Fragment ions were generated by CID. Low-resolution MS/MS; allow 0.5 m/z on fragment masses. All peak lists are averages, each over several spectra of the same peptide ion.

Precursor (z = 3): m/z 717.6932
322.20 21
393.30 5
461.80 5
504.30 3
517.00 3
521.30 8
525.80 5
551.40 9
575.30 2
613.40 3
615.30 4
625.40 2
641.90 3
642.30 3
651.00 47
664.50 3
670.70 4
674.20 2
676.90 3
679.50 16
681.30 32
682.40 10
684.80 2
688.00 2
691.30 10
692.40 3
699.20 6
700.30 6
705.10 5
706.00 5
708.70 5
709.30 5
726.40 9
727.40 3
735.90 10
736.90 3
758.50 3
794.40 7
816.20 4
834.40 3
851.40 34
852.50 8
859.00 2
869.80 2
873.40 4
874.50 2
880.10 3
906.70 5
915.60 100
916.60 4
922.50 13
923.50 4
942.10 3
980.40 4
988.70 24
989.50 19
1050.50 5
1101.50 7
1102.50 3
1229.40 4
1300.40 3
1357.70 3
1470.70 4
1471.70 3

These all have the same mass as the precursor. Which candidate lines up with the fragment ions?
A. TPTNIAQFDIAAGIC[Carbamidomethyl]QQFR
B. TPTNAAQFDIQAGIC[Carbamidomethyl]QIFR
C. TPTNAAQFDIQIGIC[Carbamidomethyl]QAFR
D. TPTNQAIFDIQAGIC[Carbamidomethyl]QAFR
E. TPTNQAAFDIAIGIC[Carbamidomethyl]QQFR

The answer is TPTNQAIFDIQAGIC[Carbamidomethyl]QAFR, option D. Totals of matched b and y ions: 10 for A, 4 for B, 12 for C, 20 for D and 6 for E.

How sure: 99%
Fragment assignments: b17 2+ (915.60) | b12 2+ (651.00) | y7 (851.40) | y5 (681.30) | b18 2+ or b9 (988.70) | y2 (322.20) | b13 2+ (679.50) | y8 (922.50) | y5 13C (682.40) | b14 2+ (735.90) | b10 2+ (551.40) | b7 (726.40) | y7 13C (852.50) | y4 (521.30) | y6 (794.40) | b10 (1101.50) | y3 (393.30) | y8 2+ (461.80) | y9 (1050.50) | y9 2+ (525.80) | b8 (873.40) | y8 13C (923.50) | b11 2+ (615.30) | b14 (1470.70) | b13 (1357.70) | b12-H2O 2+ (641.90) | y4-NH3 (504.30) | b7 13C (727.40) | b10 13C (1102.50) | b16 2+ (880.10) | b14 13C (1471.70) | y7-NH3 (834.40) | b6 (613.40) | b8 13C (874.50)